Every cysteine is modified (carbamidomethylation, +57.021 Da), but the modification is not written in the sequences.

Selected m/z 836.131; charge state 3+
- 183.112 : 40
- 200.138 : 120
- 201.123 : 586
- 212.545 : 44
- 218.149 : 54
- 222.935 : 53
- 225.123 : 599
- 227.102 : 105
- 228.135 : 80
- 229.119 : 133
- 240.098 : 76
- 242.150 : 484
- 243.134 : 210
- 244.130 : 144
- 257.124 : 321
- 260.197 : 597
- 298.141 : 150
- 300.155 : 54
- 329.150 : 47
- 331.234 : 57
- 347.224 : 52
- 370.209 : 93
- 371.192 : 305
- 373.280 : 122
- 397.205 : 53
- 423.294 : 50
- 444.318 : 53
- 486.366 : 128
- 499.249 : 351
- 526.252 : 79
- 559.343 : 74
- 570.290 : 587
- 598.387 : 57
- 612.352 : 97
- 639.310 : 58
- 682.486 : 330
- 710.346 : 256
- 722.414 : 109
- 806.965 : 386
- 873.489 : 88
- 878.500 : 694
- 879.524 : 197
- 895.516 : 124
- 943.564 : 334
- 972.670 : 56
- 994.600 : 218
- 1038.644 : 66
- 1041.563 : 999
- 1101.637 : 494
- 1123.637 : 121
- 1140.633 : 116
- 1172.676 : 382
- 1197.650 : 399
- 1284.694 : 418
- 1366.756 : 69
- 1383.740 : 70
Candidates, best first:
1. DLKKLPEAVEVSGVYGVYDIIAK (confidence 0.99)
Chemical formula: C116H188N26O35
Monoisotopic mass: 2505.3730 Da
Bond coverage: 15 of 22
Protein: Putative transcriptional regulator, AsnC family (NVIE_029150, A0A060HVW9)
Location: 21-43
Residues the ladder does not order: D1-L2, K3-L5, P6-A8, G16-V17, A22-K23
Fragment matches: y2-18 (200.138), a2 (201.123), y2 (218.149), b2 (229.119), int VSG (244.130), int PEA (298.141), int EAV (300.155), y3 (331.234), int PEAV (397.205), y4 (444.318), int PEAVE (526.252), y5 (559.343), b5 (598.387), y6 (722.414), y8 (878.500), b8 (895.516), b9 (994.600), y9 (1041.563), b10 (1123.637), y10 (1140.633), y11 (1197.650), y12 (1284.694), b13 (1366.756), y13 (1383.740)

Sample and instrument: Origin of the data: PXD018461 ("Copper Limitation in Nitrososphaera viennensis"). Source species: Nitrososphaera viennensis EN76. The digestion used trypsin. Analysis was carried out on Q Exactive Plus. Note that fragments of known charge are reported as if singly charged.